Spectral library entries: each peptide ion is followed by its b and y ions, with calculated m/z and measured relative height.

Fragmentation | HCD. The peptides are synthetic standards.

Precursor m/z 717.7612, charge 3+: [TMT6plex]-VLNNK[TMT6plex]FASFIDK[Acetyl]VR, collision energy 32
[175.119] 39 <y1>, [329.239] 22 <b1>, [442.323] 11 <b2>, [444.293] 80 <y3>
[514.337] 30 <b5++>, [556.366] 9 <b3>, [587.871] 35 <b6++>, [623.390] 39 <b7++>
[666.906] 20 <b8++>, [740.440] 31 <b9++>, [741.438] 14 <y10++>, [796.982] 16 <b10++>
[819.472] 10 <y6>, [854.495] 100 <b11++>, [855.480] 50 <y12++>, [906.504] 16 <y7>
[912.022] 44 <y13++>, [939.548] 21 <b12++>, [977.541] 17 <y8>, [989.082] 30 <b13++>
[1124.610] 14 <y9>

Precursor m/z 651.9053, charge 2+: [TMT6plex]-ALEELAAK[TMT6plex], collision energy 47
[301.207] 100 <b1>, [376.276] 41 <y1>, [414.291] 41 <b2>, [447.313] 30 <y2>
[518.350] 23 <y3>, [543.334] 50 <b3>, [631.434] 10 <y4>, [672.377] 58 <b4>
[760.477] 5 <y5>, [785.461] 17 <b5>, [856.498] 8 <b6>, [889.519] 3 <y6>
[927.535] 2 <b7>, [1002.603] 1 <y7>

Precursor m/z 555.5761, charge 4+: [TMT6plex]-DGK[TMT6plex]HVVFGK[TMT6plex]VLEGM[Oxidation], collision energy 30
[166.053] 28 <y1>, [223.075] 40 <y2>, [299.517] 10 <b4+++>, [332.539] 21 <b5+++>
[345.197] 2 <b1>, [352.117] 6 <y3>, [365.562] 21 <b6+++>, [380.242] 3 <b3++>
[414.585] 4 <b7+++>, [448.771] 34 <b4++>, [465.201] 7 <y4>, [498.306] 26 <b5++>
[547.840] 21 <b6++>, [552.678] 36 <b9+++>, [563.312] 4 <y8++>, [564.270] 2 <y5>
[585.701] 66 <b10+++>, [621.374] 5 <b7++>, [623.396] 87 <b11+++>, [666.410] 100 <b12+++>
[685.417] 45 <b13+++>, [978.549] 2 <y7>, [1125.618] 3 <y8>

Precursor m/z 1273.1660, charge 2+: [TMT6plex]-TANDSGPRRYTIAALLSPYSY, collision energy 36
[269.113] 10 <y2>, [331.218] 8 <b1>, [402.255] 5 <b2>, [516.298] 8 <b3>
[529.229] 33 <y4>, [616.261] 15 <y5>, [631.325] 74 <b4>, [718.357] 5 <b5>
[816.936] 8 <b13++>, [852.455] 13 <b14++>, [885.981] 5 <y15++>, [908.997] 15 <b15++>
[914.491] 5 <y16++>, [958.007] 100 <y17++>, [965.539] 13 <b16++>, [1009.055] 8 <b17++>
[1139.113] 8 <b19++>

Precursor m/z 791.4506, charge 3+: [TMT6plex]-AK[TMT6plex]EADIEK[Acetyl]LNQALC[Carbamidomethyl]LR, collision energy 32
[175.119] 10 <y1>, [288.203] 4 <y2>, [301.207] 2 <b1>, [329.736] 3 <b2++>
[394.258] 9 <b3++>, [429.776] 5 <b4++>, [448.234] 8 <y3>, [487.290] 100 <b5++>
[543.832] 14 <b6++>, [561.318] 8 <y4>, [608.353] 30 <b7++>, [632.355] 13 <y5>
[693.406] 54 <b8++>, [749.948] 21 <b9++>, [760.413] 12 <y6>, [787.508] 1 <b3>
[806.969] 14 <b10++>, [858.545] 1 <b4>, [870.998] 9 <b11++>, [874.456] 26 <y7>
[906.517] 6 <b12++>, [963.059] 3 <b13++>, [973.572] 6 <b5>, [987.540] 15 <y8>
[1036.572] 2 <y15++>, [1086.656] 2 <b6>, [1099.616] 5 <b15++>, [1157.646] 8 <y9>
[1215.698] 4 <b7>, [1286.688] 5 <y10>, [1385.804] 1 <b8>, [1399.773] 8 <y11>

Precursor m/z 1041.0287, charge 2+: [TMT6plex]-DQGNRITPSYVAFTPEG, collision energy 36
[205.082] 6 <y2>, [302.135] 84 <y3>, [345.197] 19 <b1>, [403.182] 14 <y4>
[473.256] 3 <b2>, [530.277] 2 <b3>, [599.823] 16 <b9++>, [644.320] 3 <b4>
[681.354] 54 <b10++>, [730.888] 72 <b11++>, [766.407] 100 <b12++>, [800.421] 4 <b5>
[839.941] 31 <b13++>, [890.465] 11 <b14++>, [913.505] 2 <b6>, [1003.513] 2 <b16++>
[1014.553] 4 <b7>, [1198.638] 2 <b9>, [1361.701] 5 <b10>, [1460.770] 3 <b11>
[1531.807] 5 <b12>, [1736.860] 3 <y16>

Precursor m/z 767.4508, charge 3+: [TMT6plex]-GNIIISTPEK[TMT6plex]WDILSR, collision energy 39
[175.119] 47 <y1>, [262.151] 12 <y2>, [287.192] 15 <b1>, [375.235] 10 <y3>
[401.235] 45 <b2>, [488.319] 100 <y4>, [514.319] 86 <b3>, [573.845] 19 <y7++>
[603.346] 9 <y5>, [627.403] 69 <b4>, [686.893] 32 <y9++>, [737.417] 9 <y10++>
[740.487] 27 <b5>, [756.464] 12 <b10++>, [780.933] 13 <y11++>, [789.425] 9 <y6>
[827.519] 12 <b6>, [837.475] 11 <y12++>, [849.503] 3 <b11++>, [894.017] 8 <y13++>
[907.017] 41 <b12++>, [928.567] 9 <b7>, [950.559] 3 <y14++>, [963.559] 6 <b13++>
[1007.580] 1 <y15++>, [1020.101] 3 <b14++>, [1063.617] 10 <b15++>, [1146.683] 2 <y7>
[1154.662] 3 <b9>, [1275.726] 1 <y8>, [1372.779] 9 <y9>, [1473.826] 1 <y10>
[1560.858] 3 <y11>, [1673.942] 2 <y12>

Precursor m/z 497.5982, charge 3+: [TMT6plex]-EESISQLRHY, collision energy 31
[182.081] 56 <y1>, [319.140] 6 <y2>, [358.696] 2 <y5++>, [359.213] 6 <b1>
[402.212] 11 <y6++>, [475.241] 12 <y3>, [488.255] 25 <b2>, [575.287] 100 <b3>
[586.827] 37 <b8++>, [588.325] 28 <y4>, [655.357] 20 <b9++>, [688.371] 25 <b4>
[716.384] 28 <y5>, [775.404] 9 <b5>, [803.416] 61 <y6>, [903.462] 5 <b6>

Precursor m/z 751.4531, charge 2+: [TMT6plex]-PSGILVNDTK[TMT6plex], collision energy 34
[376.276] 35 <y1>, [414.255] 14 <b2>, [471.276] 25 <b3>, [477.323] 100 <y2>
[584.361] 39 <b4>, [592.350] 10 <y3>, [697.445] 38 <b5>, [706.393] 28 <y4>
[796.513] 20 <b6>, [805.462] 18 <y5>, [910.556] 7 <b7>, [918.546] 16 <y6>
[1025.583] 33 <b8>, [1031.630] 4 <y7>, [1088.651] 4 <y8>, [1126.631] 3 <b9>

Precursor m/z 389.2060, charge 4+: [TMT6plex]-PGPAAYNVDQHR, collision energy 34
[156.593] 9 <y2++>, [175.119] 75 <y1>, [220.622] 5 <y3++>, [278.135] 7 <y4++>
[312.178] 35 <y2>, [327.670] 6 <y5++>, [440.236] 94 <y3>, [481.297] 5 <b3>
[537.260] 6 <y9++>, [552.334] 3 <b4>, [555.263] 100 <y4>, [654.332] 22 <y5>
[768.375] 18 <y6>

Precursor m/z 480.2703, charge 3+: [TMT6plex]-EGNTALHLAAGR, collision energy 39
[175.119] 18 <y1>, [232.140] 6 <y2>, [303.178] 15 <y3>, [312.682] 37 <y6++>
[359.213] 8 <b1>, [369.224] 2 <y7++>, [374.215] 88 <y4>, [416.234] 8 <b2>
[476.756] 9 <b7++>, [487.299] 100 <y5>, [530.277] 30 <b3>, [533.298] 2 <b8++>
[568.817] 1 <b9++>, [604.335] 4 <b10++>, [624.358] 44 <y6>, [631.325] 54 <b4>
[702.362] 68 <b5>, [737.442] 12 <y7>, [808.479] 2 <y8>, [815.446] 36 <b6>

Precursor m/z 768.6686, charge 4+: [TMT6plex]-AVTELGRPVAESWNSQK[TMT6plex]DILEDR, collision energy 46
[175.119] 100 <y1>, [290.146] 46 <y2>, [301.207] 48 <b1>, [400.276] 32 <b2>
[419.188] 7 <y3>, [478.790] 11 <b7++>, [501.323] 23 <b3>, [532.273] 11 <y4>
[559.324] 2 <y7++>, [576.851] 3 <b9++>, [612.369] 10 <b10++>, [630.366] 60 <b4>
[645.357] 45 <y5>, [666.870] 2 <y9++>, [676.890] 12 <b11++>, [720.406] 10 <b12++>
[723.891] 1 <y10++>, [743.450] 13 <b5>, [760.384] 8 <y6>, [800.472] 13 <b6>
[809.773] 3 <b18+++>, [813.446] 3 <b13++>, [860.447] 2 <y12++>, [870.468] 4 <b14++>
[913.984] 2 <b15++>, [956.573] 2 <b7>, [960.487] 3 <y14++>, [966.518] 1 <b22+++>
[1058.547] 1 <y16++>, [1117.641] 1 <y7>, [1332.732] 1 <y9>, [1446.775] 1 <y10>

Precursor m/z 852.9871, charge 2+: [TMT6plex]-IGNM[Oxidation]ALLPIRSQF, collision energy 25
[343.254] 63 <b1>, [400.276] 12 <b2>, [514.319] 13 <b3>, [537.278] 14 <y4>
[661.354] 12 <b4>, [662.902] 44 <b10++>, [706.418] 15 <b11++>, [732.391] 13 <b5>
[747.415] 94 <y6>, [770.448] 71 <b12++>, [845.475] 97 <b6>, [860.499] 36 <y7>
[958.559] 100 <b7>, [973.583] 11 <y8>, [1044.620] 14 <y9>, [1168.696] 5 <b9>
[1362.720] 31 <y12>